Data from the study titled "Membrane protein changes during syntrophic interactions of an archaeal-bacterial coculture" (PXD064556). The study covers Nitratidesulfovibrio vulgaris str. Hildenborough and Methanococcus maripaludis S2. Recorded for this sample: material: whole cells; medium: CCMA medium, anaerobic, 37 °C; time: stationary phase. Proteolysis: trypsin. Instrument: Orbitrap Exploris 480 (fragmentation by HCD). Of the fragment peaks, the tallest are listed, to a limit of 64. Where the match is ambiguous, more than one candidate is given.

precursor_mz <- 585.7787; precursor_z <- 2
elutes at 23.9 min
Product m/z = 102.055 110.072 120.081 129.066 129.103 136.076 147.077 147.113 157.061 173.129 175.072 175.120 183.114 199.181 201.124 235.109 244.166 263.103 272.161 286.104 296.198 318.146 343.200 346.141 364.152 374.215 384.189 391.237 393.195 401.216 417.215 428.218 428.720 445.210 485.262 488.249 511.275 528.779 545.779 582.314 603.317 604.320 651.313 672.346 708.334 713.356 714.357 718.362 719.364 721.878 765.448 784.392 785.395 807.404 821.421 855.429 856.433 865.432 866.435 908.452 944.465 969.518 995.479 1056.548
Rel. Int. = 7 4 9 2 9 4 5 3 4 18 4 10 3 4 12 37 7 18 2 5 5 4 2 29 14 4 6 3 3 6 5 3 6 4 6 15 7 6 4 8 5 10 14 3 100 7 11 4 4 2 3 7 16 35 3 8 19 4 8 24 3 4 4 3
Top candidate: DFTVGYSPER
Confidence: 99%
Chemical formula: C52H75N13O18; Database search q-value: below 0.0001; Species: Nitratidesulfovibrio vulgaris
Fragment assignments: 175.120 = y1+ | 401.216 = y3+ | 488.249 = y4+ | 651.313 = y5+ | 708.334 = y6+ | 807.404 = y7+ | 908.452 = y8+ | 263.103 = b2+ | 364.152 = b3+ | 384.189 = y3-NH3+ | 346.141 = b3-H2O+ | 445.210 = b4-H2O+ | 235.109 = a2+ | 102.055 = imm. E | 120.081 = imm. F | 136.076 = imm. Y
Probable co-eluting peptide: LSIAAMAHAAGR [z=2] - 201.124 = b2+ | 374.215 = y4+ | 511.275 = y5+ | 582.314 = y6+ | 713.356 = y7+ | 784.392 = y8+ | 855.429 = y9+